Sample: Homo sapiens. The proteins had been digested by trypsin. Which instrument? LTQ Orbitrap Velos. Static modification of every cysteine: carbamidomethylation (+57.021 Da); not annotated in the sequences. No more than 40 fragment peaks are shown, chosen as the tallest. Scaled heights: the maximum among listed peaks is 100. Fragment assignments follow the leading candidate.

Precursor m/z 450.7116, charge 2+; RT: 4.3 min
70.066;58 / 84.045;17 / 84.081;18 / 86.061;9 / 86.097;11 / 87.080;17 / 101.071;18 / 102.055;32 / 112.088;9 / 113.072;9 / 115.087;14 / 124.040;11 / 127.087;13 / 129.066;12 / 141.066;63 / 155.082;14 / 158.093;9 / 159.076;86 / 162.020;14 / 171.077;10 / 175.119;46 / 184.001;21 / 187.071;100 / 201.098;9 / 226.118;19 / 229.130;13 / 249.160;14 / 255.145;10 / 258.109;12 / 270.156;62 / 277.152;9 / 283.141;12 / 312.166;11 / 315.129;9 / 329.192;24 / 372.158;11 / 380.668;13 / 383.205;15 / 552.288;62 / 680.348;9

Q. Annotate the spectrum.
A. 175.119 (y1) | 329.192 (y3) | 229.130 (y4++) | 258.109 (b2) | 158.093 (y1-NH3) | 255.145 (y2-NH3) | 312.166 (y3-NH3) | 101.071 (a1) | 283.141 (int QGP) | 315.129 (int DAQ) | 70.066 (immonium P) | 84.045 (immonium E-H2O) | 102.055 (immonium E) | 112.088 (immonium R-NH3)

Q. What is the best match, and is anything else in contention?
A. QEDAQGPR
Est. probability: 0.95

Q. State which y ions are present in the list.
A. y1, y3 and y4.

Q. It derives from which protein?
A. Caskin-1 (CASKIN1, Q8WXD9), residues 1393 to 1400.

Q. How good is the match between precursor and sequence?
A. Error -1.2 ppm vs. calculated m/z 450.7121.